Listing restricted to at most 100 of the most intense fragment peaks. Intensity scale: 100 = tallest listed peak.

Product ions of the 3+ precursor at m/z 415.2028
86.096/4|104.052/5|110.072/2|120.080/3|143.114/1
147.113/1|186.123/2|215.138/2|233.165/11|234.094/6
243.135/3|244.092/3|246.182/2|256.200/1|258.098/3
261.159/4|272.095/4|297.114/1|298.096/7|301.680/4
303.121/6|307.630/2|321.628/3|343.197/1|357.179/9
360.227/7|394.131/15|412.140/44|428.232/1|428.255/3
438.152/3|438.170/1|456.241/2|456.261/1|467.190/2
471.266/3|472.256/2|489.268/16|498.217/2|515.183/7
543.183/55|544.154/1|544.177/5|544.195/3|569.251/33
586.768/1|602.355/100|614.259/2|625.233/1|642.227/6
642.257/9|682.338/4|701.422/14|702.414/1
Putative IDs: {"HC(cam)NMVLENVK": 0.99}
Modifications: carbamidomethylation on C2
Calculated monoisotopic mass: 1242.5849 Da
Intensity explained: 73%
Cleavages seen: 8 of 9
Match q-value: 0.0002
Identified fragments: 86.096: imm(L/I), 104.052: imm(M), 110.072: imm(H), 147.113: y1, 215.138: int LE-CO, 243.135: int LE, 244.092: int EN, 246.182: y2, 272.095: b4++, 298.096: b2, 301.680: y5++, 321.628: b5++, 343.197: y3-NH3, 357.179: int LEN, 360.227: y3, 394.131: b3-H2O, 412.140: b3, 489.268: y4, 515.183: a4, 543.183: b4, 602.355: y5, 614.259: a5, 642.257: b5, 701.422: y6

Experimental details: organism=Homo sapiens. Experimental condition: material: induced pluripotent stem cells; strain: 32R1-P32. enzyme=trypsin. Measurements were performed with TripleTOF 5600 as the instrument.